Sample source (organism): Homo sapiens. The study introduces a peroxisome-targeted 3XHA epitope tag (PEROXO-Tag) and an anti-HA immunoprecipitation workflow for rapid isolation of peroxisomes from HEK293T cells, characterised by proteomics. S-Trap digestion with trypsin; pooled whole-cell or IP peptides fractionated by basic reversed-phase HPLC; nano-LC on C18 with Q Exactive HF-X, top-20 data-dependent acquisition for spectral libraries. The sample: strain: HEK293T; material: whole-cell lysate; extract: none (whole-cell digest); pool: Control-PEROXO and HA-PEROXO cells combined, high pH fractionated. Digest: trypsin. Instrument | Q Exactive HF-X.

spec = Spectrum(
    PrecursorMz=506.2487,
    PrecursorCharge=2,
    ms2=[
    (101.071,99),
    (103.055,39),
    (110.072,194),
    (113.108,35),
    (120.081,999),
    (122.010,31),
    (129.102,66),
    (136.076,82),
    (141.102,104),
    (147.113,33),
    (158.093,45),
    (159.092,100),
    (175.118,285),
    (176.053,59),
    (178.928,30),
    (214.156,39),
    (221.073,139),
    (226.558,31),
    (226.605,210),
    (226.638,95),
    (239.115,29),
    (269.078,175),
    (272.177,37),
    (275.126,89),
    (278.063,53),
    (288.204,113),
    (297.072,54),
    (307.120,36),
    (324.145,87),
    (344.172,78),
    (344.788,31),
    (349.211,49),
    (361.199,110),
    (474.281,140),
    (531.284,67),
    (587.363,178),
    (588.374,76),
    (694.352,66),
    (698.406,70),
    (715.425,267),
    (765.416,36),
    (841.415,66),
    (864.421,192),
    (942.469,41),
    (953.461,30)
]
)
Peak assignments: 175.118 (y1 +R), 361.199 (y2 +W), 474.281 (y3 +L), 587.363 (y4 +L), 715.425 (y5 +Q), 864.421 (y6 +C[+45.9877]), 297.072 (b2 +FC[+45.9877]), 158.093 (y1-NH3), 344.172 (y2-NH3), 698.406 (y5-NH3), 269.078 (a2), 278.063 (int(C[+45.9877]Q)), 101.071 (imm(Q)), 120.081 (imm(F)), 159.092 (imm(W))
Suggested sequence: FC[+45.9877]QLLWR
Chance of being right: 99%
Molecular formula: C47H70N12O9S2 | Monoisotopic mass: 1010.4830 Da | Error: -0.2 ppm | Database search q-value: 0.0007 | Protein: Eukaryotic translation initiation factor 3 subunit B (EIF3B, P55884)